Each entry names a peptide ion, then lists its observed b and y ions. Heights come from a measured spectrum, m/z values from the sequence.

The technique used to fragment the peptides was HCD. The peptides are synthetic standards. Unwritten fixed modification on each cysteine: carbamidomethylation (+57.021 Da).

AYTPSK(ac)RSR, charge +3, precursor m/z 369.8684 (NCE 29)
175.119 50 y1
235.108 150 b2
262.151 30 y2
294.682 20 y4++
336.155 20 b3
338.198 100 y5++
386.725 999 y6++
437.249 979 y7++
518.780 260 y8++
675.390 20 y5
772.442 20 y6

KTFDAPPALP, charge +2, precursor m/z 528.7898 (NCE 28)
116.071 999 y1
229.155 250 y2
330.671 70 b6++
379.198 70 b7++
397.245 10 y4
414.716 30 b8++
471.258 10 b9++
492.245 30 b4
494.297 40 y5
563.282 80 b5
660.335 60 b6
827.430 20 y8
828.425 509 b8
941.509 649 b9

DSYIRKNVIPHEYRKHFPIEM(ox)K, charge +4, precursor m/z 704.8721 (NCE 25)
294.148 133 y2
488.764 133 b8++
545.306 400 b9++
576.628 400 y13+++
633.328 67 y5
682.861 67 y10++
815.912 67 y12++
841.780 133 b20+++
864.438 999 y13++
1089.605 133 b9

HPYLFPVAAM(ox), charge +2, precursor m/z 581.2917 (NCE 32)
166.053 999 y1
235.119 210 b2
237.090 490 y2
308.127 160 y3
378.197 130 b6++
398.182 30 b3
427.732 30 b7++
463.250 20 b8++
504.249 80 y5
511.266 80 b4
658.335 430 b5
755.388 20 b6
854.456 180 b7
925.493 180 b8
996.530 110 b9

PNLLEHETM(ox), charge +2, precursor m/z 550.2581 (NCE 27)
166.053 799 y1
212.103 999 b2
267.101 460 y2
325.187 579 b3
352.690 40 b6++
396.144 100 y3
417.211 150 b7++
438.271 110 b4
467.735 270 b8++
533.202 420 y4
567.314 130 b5
662.245 400 y5
704.373 200 b6
775.329 649 y6
833.415 300 b7
888.413 739 y7
934.463 320 b8
1002.456 719 y8

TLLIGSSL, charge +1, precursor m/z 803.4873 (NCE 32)
215.139 879 b2
219.134 100 y2
306.166 50 y3
328.223 999 b3
363.187 60 y4
441.307 80 b4
476.271 170 y5
498.329 40 b5
585.361 20 b6
589.356 70 y6

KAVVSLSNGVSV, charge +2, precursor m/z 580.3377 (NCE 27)
118.086 90 y1
205.118 999 y2
299.208 60 b3
304.187 10 y3
398.276 150 b4
400.237 10 b8++
428.748 190 b9++
478.282 40 b10++
485.308 30 b5
521.798 150 b11++
562.283 30 y6
598.392 100 b6
675.367 10 y7
685.424 40 b7
762.399 30 y8
799.467 40 b8
856.489 410 b9
861.468 10 y9
955.557 699 b10
1042.589 70 b11

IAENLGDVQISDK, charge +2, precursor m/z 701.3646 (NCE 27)
147.113 50 y1
185.128 470 b2
262.140 70 y2
314.171 170 b3
349.172 380 y3
428.214 310 b4
462.256 170 y4
487.761 30 y9++
541.298 170 b5
544.783 30 y10++
590.314 160 y5
598.320 10 b6
609.304 70 y11++
644.823 30 y12++
689.383 160 y6
713.346 20 b7
804.410 120 y7
812.415 20 b8
861.431 999 y8
940.473 30 b9
974.515 200 y9
1053.557 20 b10
1088.558 210 y10
1217.601 150 y11
1288.638 80 y12

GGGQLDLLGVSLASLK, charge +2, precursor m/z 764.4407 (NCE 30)
115.050 20 b2
147.113 60 y1
172.072 60 b3
260.197 40 y2
300.130 260 b4
347.229 130 y3
413.214 140 b5
418.266 100 y4
528.241 140 b6
531.350 60 y5
618.382 310 y6
641.325 210 b7
717.451 110 y7
754.409 130 b8
774.472 999 y8
811.431 20 b9
887.556 659 y9
1000.640 300 y10
1115.667 629 y11
1228.751 290 y12

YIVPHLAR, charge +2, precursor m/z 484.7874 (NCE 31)
175.119 40 y1
246.156 20 y2
248.653 180 y4++
277.155 519 b2
297.180 370 y5++
346.714 90 y6++
359.240 60 y3
376.223 20 b3
496.299 80 y4
593.352 999 y5
692.420 320 y6
805.504 30 y7

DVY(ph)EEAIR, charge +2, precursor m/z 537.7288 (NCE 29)
175.119 90 y1
215.103 160 b2
288.203 50 y2
359.240 120 y3
458.132 70 b3
480.215 90 y7++
488.283 130 y4
587.175 20 b4
617.325 230 y5
716.217 10 b5
787.255 10 b6
860.355 999 y6

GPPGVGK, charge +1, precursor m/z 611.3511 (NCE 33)
147.113 70 y1
155.081 619 b2
204.134 140 y2
252.134 140 b3
303.203 180 y3
309.156 480 b4
360.224 40 y4
408.224 999 b5
457.277 549 y5
465.246 270 b6
554.330 330 y6